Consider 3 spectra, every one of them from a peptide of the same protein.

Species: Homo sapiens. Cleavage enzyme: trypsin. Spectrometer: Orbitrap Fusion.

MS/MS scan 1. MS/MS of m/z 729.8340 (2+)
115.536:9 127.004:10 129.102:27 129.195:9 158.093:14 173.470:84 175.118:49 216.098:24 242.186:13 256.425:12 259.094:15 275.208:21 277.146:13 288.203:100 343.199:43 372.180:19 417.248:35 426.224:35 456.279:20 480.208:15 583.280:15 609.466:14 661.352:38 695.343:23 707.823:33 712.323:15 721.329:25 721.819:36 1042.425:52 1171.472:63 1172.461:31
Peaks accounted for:
- 175.118: y1
- 288.203: y2
- 417.248: y3
- 695.343: y5
- 426.224: y6^2
- 216.098: b2
- 1042.425: b8
- 1171.472: b9
- 158.093: y1-NH3
- 721.329: parent-NH3^2
Best hit: TNYNDRYDEIR [0.99]

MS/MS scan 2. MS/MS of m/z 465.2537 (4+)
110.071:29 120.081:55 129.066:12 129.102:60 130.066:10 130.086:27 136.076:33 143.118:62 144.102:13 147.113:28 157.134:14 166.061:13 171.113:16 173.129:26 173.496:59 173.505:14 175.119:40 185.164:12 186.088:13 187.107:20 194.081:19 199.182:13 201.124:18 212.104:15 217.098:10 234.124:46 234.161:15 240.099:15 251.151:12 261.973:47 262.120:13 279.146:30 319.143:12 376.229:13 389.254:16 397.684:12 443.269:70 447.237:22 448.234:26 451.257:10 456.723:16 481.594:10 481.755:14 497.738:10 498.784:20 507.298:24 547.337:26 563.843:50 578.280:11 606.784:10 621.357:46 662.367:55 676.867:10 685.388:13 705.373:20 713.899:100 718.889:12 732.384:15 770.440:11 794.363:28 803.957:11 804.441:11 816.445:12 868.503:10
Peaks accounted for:
- 175.119: y1
- 389.254: y3
- 443.269: y7^2
- 507.298: y8^2
- 563.843: y9^2
- 376.229: y9^3
- 621.357: y10^2
- 685.388: y11^2
- 713.899: y12^2
- 770.440: y13^2
- 262.120: b2
- 319.143: b3
- 868.503: y7-NH3
- 498.784: y8-NH3^2
- 676.867: y11-NH3^2
- 234.124: a2
- 120.081: imm F
Best hit: NFGIGQDIQPKRDLTR [0.99]

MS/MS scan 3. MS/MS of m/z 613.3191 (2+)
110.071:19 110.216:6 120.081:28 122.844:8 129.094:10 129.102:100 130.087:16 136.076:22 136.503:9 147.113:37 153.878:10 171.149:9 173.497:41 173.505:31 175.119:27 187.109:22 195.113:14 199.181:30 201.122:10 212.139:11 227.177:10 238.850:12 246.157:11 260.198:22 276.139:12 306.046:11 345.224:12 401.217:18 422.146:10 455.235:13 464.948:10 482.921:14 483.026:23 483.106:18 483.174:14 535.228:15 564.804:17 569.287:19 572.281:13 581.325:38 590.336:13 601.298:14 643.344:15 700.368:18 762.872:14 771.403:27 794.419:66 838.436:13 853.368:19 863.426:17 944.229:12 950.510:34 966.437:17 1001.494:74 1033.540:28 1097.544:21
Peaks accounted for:
- 147.113: y1
- 260.198: y2
- 794.419: y6
- 950.510: y8
- 1097.544: y9
- 276.139: b2
- 853.368: b7
- 966.437: b8
- 129.102: y1-H2O
- 130.087: y1-NH3
- 1033.540: y9-CH4SO
- 212.139: b2-CH4SO
- 581.325: parent-CH4SO^2
- 535.228: int PYC(cm)I
- 136.076: imm Y
Best hit: KM(ox)GVPYC(cm)IIK [0.99]

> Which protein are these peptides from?
Large ribosomal subunit protein eL8 (RPL7A, P62424).

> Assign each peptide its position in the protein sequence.
NFGIGQDIQPKRDLTR (38-53), KMGVPYCIIK (176-185), TNYNDRYDEIR (224-234).

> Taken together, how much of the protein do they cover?
Sequence coverage is 14% (37 of 266 residues).